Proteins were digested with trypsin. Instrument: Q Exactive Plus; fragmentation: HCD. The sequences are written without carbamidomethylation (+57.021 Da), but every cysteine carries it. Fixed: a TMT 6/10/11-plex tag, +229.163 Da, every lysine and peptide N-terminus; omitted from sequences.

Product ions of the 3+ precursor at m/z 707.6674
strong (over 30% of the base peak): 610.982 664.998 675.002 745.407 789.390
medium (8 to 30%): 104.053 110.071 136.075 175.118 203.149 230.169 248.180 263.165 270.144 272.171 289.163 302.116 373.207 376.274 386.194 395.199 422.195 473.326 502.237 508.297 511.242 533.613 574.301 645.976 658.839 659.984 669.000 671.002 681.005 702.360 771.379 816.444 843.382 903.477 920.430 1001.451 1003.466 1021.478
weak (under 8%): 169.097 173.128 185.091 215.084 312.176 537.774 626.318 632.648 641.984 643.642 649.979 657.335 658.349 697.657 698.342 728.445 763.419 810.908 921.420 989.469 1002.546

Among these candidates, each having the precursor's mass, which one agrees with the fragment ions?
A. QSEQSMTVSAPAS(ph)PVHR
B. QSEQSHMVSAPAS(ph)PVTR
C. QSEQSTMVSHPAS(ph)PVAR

Option A: QSEQSMTVSAPAS(ph)PVHR.

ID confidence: probable
Assigned peaks: 104.053 is M immonium, 110.071 is H immonium, 169.097 is int AP, 175.118 is y1, 230.169 is whole tag, 289.163 is y5-H3PO4²⁺, 312.176 is y2, 373.207 is y7-H3PO4²⁺, 422.195 is y7²⁺, 508.297 is y4, 574.301 is b3, 702.360 is b4, 745.407 is y7-H3PO4, 771.379 is b5-H2O, 789.390 is b5, 816.444 is y8-H3PO4, 843.382 is y7, 903.477 is y9-H3PO4, 920.430 is b6, 1001.451 is y9, 1002.546 is y10-H3PO4, 1003.466 is b7-H2O, 1021.478 is b7